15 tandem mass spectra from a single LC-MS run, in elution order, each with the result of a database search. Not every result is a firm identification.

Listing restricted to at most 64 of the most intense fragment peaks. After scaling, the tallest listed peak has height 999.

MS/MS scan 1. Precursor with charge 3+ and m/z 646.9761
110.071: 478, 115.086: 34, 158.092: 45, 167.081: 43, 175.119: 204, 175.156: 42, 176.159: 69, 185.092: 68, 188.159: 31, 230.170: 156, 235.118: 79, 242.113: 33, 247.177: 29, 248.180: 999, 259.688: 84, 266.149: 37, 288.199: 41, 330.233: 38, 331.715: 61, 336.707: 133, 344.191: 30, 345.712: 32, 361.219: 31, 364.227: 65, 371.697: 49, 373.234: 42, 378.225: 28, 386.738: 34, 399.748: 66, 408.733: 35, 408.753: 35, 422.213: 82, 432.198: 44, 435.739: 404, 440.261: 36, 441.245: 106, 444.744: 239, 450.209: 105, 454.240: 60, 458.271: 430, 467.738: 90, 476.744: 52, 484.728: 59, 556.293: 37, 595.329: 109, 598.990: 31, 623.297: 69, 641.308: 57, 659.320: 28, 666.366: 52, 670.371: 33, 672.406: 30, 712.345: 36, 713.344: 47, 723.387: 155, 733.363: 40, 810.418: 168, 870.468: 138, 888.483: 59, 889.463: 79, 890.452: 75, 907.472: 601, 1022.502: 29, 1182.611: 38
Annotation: nothing assigned
Top hit: no confident match

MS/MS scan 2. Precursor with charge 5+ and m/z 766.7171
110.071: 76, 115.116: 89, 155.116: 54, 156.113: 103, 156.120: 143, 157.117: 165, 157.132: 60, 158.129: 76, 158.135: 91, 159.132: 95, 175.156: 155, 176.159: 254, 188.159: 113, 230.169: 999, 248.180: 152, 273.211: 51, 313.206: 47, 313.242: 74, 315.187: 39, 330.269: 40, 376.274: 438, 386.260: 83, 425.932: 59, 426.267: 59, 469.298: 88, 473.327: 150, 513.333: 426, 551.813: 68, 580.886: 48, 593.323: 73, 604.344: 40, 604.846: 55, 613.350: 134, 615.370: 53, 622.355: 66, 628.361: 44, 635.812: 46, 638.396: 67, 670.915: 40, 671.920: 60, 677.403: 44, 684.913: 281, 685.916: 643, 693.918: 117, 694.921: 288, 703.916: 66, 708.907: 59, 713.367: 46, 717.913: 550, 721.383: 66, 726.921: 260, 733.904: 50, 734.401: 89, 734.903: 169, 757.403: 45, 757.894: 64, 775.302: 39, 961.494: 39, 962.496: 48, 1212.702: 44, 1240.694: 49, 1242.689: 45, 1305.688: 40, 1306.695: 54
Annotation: nothing assigned
Top hit: unassigned

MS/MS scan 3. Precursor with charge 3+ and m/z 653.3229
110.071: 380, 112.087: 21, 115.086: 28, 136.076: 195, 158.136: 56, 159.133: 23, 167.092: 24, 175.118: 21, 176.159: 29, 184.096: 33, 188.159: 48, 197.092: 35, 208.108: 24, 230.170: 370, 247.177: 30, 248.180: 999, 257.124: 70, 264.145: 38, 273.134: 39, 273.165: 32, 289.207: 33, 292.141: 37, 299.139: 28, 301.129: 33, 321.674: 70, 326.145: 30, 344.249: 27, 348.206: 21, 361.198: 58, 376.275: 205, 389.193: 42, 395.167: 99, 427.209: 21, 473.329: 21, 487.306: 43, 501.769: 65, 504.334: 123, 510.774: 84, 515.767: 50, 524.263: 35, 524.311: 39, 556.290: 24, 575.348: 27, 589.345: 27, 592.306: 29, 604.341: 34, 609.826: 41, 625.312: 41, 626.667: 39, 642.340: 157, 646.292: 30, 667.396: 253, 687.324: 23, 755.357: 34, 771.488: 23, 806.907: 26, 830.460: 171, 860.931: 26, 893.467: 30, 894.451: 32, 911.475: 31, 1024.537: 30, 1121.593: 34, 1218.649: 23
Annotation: nothing assigned
Top hit: unassigned

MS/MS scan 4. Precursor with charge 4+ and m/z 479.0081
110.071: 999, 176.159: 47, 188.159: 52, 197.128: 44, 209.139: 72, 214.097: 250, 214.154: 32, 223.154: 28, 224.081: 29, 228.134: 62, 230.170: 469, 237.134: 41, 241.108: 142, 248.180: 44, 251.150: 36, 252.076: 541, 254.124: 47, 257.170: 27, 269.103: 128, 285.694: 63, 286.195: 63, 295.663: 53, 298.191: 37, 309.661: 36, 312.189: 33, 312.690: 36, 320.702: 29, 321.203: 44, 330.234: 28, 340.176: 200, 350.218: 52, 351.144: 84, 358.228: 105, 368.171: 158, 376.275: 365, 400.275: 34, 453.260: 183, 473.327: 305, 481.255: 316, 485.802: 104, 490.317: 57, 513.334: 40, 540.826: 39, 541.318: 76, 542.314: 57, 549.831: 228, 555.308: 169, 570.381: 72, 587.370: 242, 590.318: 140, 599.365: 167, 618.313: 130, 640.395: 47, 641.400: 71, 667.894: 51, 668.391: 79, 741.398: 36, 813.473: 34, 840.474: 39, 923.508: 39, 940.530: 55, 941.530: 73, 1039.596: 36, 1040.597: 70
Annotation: nothing assigned
Top hit: not identified

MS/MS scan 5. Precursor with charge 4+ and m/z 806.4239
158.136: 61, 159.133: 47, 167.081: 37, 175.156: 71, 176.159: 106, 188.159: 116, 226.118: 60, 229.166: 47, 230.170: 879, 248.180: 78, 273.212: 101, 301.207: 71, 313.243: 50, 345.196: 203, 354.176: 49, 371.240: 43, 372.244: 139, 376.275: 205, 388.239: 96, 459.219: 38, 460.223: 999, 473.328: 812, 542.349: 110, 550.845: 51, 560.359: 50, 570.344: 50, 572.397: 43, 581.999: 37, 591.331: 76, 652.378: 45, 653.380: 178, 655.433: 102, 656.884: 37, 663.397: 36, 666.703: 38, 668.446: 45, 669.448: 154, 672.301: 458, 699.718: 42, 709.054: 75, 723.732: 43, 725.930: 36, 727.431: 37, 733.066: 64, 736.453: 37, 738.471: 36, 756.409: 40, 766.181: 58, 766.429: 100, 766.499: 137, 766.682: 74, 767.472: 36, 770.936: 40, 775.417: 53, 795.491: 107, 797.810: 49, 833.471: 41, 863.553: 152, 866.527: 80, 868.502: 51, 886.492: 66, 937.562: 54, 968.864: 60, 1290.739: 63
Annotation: nothing assigned
Top hit: unassigned

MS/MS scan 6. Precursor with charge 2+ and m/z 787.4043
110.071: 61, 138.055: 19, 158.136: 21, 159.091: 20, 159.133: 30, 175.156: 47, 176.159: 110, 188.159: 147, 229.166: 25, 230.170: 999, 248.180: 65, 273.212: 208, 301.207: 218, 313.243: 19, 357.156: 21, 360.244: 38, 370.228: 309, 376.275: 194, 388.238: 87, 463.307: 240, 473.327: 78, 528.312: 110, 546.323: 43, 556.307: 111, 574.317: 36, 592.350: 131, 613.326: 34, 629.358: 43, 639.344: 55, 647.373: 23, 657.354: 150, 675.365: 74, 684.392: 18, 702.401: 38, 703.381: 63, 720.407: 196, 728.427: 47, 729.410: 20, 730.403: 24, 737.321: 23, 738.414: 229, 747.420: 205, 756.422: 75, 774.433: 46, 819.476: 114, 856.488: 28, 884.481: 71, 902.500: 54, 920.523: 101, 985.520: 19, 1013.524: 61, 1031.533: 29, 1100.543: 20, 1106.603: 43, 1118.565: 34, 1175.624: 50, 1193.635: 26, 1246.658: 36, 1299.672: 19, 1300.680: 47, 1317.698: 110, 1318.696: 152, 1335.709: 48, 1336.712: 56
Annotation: y1 +K[TMT6plex] 376.275, y2 +S 463.307, y3 +E 592.350, y4 +Q 720.407, y5 +V 819.476, y6 +T 920.523, y7 +W 1106.603, b1 +[TMT6plex]-A 301.207, y4-H2O 702.401, y4-NH3 703.381, y8-H3PO4 1175.624, b2-H3PO4 370.228, b3-H3PO4 556.307, b4-H3PO4 657.354, b4-H2O 737.321, b5-H3PO4 756.422, b6-H3PO4 884.481, b7-H3PO4 1013.524, a1 273.212, parent-H3PO4²⁺ 738.414, immonium W 159.091, tag ion 230.170
Top hit: [TMT6plex]-AS[Phospho]WTVQESK[TMT6plex] - 85%; or [TMT6plex]-ASWT[Phospho]VQESK[TMT6plex] - 10%

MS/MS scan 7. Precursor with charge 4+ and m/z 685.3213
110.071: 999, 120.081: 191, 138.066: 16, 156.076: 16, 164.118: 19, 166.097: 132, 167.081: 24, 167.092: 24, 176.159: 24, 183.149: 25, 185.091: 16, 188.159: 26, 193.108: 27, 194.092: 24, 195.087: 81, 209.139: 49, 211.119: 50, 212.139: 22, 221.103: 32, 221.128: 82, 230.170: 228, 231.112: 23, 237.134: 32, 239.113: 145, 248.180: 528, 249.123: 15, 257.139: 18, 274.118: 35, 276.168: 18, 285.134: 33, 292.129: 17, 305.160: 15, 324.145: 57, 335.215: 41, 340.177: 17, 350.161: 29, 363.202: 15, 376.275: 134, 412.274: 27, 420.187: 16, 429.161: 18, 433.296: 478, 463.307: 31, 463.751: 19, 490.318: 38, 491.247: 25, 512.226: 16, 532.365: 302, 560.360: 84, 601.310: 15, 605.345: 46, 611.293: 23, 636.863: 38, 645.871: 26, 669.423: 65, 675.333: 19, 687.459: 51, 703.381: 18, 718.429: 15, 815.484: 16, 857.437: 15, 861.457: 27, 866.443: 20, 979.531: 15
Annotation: y1 +K[TMT6plex] 376.275, y2 +G 433.296, y3 +V 532.365, y4 +H 669.423, y4²⁺ 335.215, b5²⁺ 420.187, internal HV-CO 209.139, internal TF-CO 221.128, internal TF-H2O 231.112, internal HV 237.134, internal TF 249.123, internal FH-CO 257.139, internal FH 285.134, immonium H 110.071, immonium F 120.081, tag ion 230.170
Top hit: [TMT6plex]-HTFS[Phospho]GVAS[Phospho]VESSSGEAFHVGK[TMT6plex] - 10%; or [TMT6plex]-HT[Phospho]FSGVAS[Phospho]VESSSGEAFHVGK[TMT6plex] - 10%; or [TMT6plex]-HTFS[Phospho]GVASVES[Phospho]SSGEAFHVGK[TMT6plex] - 10%; or [TMT6plex]-HTFS[Phospho]GVASVESS[Phospho]SGEAFHVGK[TMT6plex] - 5%

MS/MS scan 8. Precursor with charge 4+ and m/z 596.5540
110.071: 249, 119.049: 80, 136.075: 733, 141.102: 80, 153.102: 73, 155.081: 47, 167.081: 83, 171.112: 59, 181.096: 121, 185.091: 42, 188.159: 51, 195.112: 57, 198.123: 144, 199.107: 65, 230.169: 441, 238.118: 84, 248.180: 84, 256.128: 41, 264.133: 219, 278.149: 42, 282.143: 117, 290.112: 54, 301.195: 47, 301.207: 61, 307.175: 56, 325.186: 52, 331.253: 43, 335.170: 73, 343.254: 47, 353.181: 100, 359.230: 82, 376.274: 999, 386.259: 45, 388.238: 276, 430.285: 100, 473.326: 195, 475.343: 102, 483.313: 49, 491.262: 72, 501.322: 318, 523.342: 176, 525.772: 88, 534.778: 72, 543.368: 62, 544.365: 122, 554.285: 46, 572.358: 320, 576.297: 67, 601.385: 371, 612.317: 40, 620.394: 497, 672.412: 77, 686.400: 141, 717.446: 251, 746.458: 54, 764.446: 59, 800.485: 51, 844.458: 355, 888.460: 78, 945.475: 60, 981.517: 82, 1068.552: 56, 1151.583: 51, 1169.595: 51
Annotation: y1 +K[TMT6plex] 376.274, y2 +V 475.343, b1 +[TMT6plex]-L 343.254, b2 +S 430.285, b3 +L 543.368, b4 +E 672.412, b6 +GD 844.458, b7 +H 981.517, b7²⁺ 491.262, b8 +S 1068.552, b8²⁺ 534.778, b9 +T 1169.595, y3-H3PO4 544.365, y4-H3PO4 601.385, y4-H3PO4²⁺ 301.195, y5-H3PO4 764.446, b8-H2O²⁺ 525.772, b9-H2O 1151.583, b9-H2O²⁺ 576.297, internal PS-H2O 167.081, internal TP-CO 171.112, internal TP-H2O 181.096, internal PS 185.091, internal PP 195.112, internal TP 199.107, internal PSA-H2O 238.118, internal PSA 256.128, internal PPS-H2O 264.133, internal PPS 282.143, internal PPSA 353.181, immonium H 110.071, immonium Y 136.075, tag ion 230.169
Top hit: [TMT6plex]-LSLEGDHSTPPSAYGS[Phospho]VK[TMT6plex] - 99%

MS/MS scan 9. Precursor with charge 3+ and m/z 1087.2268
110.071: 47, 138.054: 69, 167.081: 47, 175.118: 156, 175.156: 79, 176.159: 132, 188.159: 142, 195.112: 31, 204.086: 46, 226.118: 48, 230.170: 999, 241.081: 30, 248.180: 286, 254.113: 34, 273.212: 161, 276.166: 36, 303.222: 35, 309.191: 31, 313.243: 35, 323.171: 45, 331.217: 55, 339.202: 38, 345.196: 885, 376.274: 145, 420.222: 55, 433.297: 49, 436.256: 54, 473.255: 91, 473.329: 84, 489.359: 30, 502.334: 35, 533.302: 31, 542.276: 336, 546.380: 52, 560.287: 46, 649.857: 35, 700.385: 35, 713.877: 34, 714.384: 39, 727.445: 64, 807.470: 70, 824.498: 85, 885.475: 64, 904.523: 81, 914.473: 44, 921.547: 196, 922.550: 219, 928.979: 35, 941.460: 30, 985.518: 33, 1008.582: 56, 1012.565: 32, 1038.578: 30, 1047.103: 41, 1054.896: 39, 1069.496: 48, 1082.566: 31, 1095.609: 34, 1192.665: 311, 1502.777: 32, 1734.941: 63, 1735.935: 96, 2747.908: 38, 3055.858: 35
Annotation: nothing assigned
Top hit: not identified

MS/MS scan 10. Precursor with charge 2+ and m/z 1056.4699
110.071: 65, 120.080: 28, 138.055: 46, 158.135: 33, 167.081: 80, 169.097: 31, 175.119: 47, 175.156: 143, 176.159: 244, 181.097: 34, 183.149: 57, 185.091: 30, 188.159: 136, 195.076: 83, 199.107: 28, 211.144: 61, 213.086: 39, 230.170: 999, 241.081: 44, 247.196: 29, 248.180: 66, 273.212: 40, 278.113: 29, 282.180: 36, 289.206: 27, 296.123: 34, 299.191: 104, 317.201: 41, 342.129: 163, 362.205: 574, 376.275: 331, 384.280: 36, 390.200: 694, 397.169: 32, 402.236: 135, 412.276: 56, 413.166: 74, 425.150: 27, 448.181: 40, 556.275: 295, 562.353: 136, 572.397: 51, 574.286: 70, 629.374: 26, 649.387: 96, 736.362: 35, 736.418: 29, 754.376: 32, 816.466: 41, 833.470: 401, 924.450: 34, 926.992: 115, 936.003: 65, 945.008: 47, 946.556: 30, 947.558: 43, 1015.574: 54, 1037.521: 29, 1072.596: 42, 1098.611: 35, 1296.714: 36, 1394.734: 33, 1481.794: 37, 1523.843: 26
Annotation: y1 +K[TMT6plex] 376.275, y2 +W 562.353, y3 +S 649.387, y4 +S 736.418, y5 +P 833.470, y6 +L 946.556, b1 +[TMT6plex]-C[Carbamidomethyl] 390.200, b3 +PS 574.286, y7-H3PO4 1015.574, b3-H2O 556.275, b5-H3PO4 754.376, a1 362.205, internal PS-H2O 167.081, internal LP-CO 183.149, internal PS 185.091, internal LP 211.144, tag ion 230.170
Top hit: [TMT6plex]-C[Carbamidomethyl]PSPT[Phospho]M[Oxidation]S[Phospho]LPSSWK[TMT6plex] - 60%; or [TMT6plex]-C[Carbamidomethyl]PS[Phospho]PTM[Oxidation]S[Phospho]LPSSWK[TMT6plex] - 35%

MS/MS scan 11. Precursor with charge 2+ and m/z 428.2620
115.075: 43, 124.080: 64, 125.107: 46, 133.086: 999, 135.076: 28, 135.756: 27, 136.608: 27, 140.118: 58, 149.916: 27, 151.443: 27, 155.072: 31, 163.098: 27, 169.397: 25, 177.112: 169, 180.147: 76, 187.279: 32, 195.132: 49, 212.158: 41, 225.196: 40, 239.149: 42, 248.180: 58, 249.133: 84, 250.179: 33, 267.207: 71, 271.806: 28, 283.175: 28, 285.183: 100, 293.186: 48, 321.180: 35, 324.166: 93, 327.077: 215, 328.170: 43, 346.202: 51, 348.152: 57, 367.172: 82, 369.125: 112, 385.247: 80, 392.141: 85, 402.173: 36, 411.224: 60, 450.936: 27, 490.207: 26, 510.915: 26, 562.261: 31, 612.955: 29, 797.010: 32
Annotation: nothing assigned
Top hit: unknown

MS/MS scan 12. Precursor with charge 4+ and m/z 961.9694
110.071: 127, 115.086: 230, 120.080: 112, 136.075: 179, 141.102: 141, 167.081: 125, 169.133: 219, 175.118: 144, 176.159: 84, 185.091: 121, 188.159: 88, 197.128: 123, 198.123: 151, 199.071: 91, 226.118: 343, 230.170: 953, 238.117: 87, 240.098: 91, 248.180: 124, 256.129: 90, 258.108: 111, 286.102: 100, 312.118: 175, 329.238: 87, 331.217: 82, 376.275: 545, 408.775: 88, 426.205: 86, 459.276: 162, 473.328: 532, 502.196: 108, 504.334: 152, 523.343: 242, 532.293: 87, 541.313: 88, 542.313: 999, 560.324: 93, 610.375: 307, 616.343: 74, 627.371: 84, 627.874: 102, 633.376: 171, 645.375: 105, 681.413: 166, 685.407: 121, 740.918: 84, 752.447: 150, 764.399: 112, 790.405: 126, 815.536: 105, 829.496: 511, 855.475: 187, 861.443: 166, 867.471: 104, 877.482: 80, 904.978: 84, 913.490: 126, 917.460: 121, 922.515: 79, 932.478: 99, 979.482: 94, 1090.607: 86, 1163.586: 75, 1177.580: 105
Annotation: y1 +K[TMT6plex] 376.275, y2 +F 523.343, y3 +S 610.375, y4 +A 681.413, y5 +A 752.447, y6 +D 867.471, b1 +[TMT6plex]-T 331.217, b2 +Q 459.276, b3 +T 560.324, y14-H3PO4²⁺ 861.443, b3-H2O 542.313, b7-H3PO4 922.515, b9-H3PO4 1090.607, internal DAA 258.108, immonium F 120.080, immonium Y 136.075, tag ion 230.170
Top hit: [TMT6plex]-TQTPPVS[Phospho]PAPQPTEERLPSS[Phospho]PVYEDAASFK[TMT6plex] - 40%; or [TMT6plex]-TQTPPVS[Phospho]PAPQPTEERLPSSPVY[Phospho]EDAASFK[TMT6plex] - 15%; or [TMT6plex]-TQTPPVS[Phospho]PAPQPTEERLPS[Phospho]SPVYEDAASFK[TMT6plex] - 10%; or [TMT6plex]-TQT[Phospho]PPVSPAPQPTEERLPSS[Phospho]PVYEDAASFK[TMT6plex] - 5%

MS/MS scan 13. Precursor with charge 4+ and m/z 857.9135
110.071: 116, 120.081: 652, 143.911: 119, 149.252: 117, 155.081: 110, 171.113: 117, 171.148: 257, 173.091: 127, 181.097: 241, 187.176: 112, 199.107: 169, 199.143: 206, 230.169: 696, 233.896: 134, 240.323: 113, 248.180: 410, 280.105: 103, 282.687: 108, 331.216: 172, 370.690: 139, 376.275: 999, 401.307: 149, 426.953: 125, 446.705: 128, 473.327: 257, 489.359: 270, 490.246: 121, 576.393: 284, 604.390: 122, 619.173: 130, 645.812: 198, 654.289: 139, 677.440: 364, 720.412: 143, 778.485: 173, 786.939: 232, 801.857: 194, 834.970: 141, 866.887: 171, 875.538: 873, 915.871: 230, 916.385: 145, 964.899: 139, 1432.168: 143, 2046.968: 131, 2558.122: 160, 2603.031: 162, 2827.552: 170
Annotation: y1 +K[TMT6plex] 376.275, y2 +I 489.359, y3 +S 576.393, y4 +T 677.440, y5 +T 778.485, y6 +P 875.538, b1 +[TMT6plex]-T 331.216, b4 +LFE 720.412, b9-H3PO4²⁺ 645.812, b14-H3PO4²⁺ 964.899, immonium F 120.081, tag ion 230.169
Top hit: [TMT6plex]-TLFEDRDS[Phospho]DS[Phospho]QDEVVVESLPTTSIK[TMT6plex] - 65%; or [TMT6plex]-TLFEDRDS[Phospho]DSQDEVVVES[Phospho]LPTTSIK[TMT6plex] - 20%

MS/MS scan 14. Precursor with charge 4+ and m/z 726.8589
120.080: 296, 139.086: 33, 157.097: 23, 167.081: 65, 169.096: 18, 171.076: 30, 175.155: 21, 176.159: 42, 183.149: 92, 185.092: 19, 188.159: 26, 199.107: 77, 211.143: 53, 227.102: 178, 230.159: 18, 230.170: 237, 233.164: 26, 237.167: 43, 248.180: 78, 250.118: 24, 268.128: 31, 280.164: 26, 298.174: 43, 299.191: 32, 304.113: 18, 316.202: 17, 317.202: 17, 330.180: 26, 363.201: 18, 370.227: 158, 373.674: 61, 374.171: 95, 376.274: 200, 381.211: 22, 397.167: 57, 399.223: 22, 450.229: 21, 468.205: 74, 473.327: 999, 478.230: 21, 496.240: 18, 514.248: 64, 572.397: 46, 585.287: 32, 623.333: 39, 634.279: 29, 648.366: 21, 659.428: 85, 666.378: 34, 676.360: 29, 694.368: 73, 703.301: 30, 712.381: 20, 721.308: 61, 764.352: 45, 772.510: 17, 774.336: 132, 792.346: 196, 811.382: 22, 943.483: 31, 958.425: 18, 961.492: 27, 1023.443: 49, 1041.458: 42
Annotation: y1 +K[TMT6plex] 376.274, y2 +P 473.327, y2²⁺ 237.167, y3 +V 572.397, y4 +S 659.428, y5 +L 772.510, y10²⁺ 666.378, b1 +[TMT6plex]-S[Phospho] 397.167, b2 +A 468.205, b2-H3PO4 370.227, b4-H2O 634.279, b5-H2O 721.308, b6-H3PO4 712.381, b6-H2O 792.346, internal PS-CO 157.097, internal PS-H2O 167.081, internal AP 169.096, internal PL-CO 183.149, internal PS 185.092, internal PE-CO 199.107, internal PL 211.143, internal PE 227.102, internal PLS-H2O 280.164, internal PLS 298.174, internal STD 304.113, internal PEF 374.171, internal PLST 399.223, internal PLSTD 514.248, internal PLSTDA 585.287, immonium F 120.080, tag ion 230.170
Top hit: [TMT6plex]-S[Phospho]APSSAPST[Phospho]PLSTDAPEFLSVPK[TMT6plex] - 35%; or [TMT6plex]-S[Phospho]APS[Phospho]SAPSTPLSTDAPEFLSVPK[TMT6plex] - 20%; or [TMT6plex]-S[Phospho]APSSAPS[Phospho]TPLSTDAPEFLSVPK[TMT6plex] - 10%; or [TMT6plex]-S[Phospho]APSS[Phospho]APSTPLSTDAPEFLSVPK[TMT6plex] - 10%

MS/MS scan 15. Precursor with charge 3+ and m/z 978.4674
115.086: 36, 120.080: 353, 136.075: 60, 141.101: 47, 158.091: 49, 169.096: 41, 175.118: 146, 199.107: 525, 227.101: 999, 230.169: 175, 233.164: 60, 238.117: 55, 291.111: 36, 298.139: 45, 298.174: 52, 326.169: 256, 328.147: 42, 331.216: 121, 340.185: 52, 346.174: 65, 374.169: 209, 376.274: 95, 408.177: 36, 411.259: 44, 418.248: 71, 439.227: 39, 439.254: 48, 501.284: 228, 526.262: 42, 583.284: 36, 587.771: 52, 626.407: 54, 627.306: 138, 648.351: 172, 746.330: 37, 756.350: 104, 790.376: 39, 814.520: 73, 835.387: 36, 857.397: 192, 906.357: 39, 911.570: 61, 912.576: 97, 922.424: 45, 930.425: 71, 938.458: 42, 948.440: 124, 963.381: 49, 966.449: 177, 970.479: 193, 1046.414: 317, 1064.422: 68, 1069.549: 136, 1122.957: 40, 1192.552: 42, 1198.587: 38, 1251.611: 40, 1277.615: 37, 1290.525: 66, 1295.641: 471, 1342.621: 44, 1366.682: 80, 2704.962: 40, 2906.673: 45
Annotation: nothing assigned
Top hit: not identified

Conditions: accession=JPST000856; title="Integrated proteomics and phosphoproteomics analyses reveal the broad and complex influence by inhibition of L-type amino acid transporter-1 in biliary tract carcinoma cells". The sample was taken from Homo sapiens. Cells treated with JPH203 for 1 day; proteins digested, TMT-labelled, phosphopeptides enriched by immobilized metal affinity chromatography (IMAC) or whole proteome analysed; fractionated; LC-MS/MS on Q Exactive with MS2-based TMT quantitation. The sample: strain: KKU-100; material: biliary tract cancer cells; extract: IMAC phosphopeptide enrichment. Protease used: trypsin. Analysis was carried out on Q Exactive.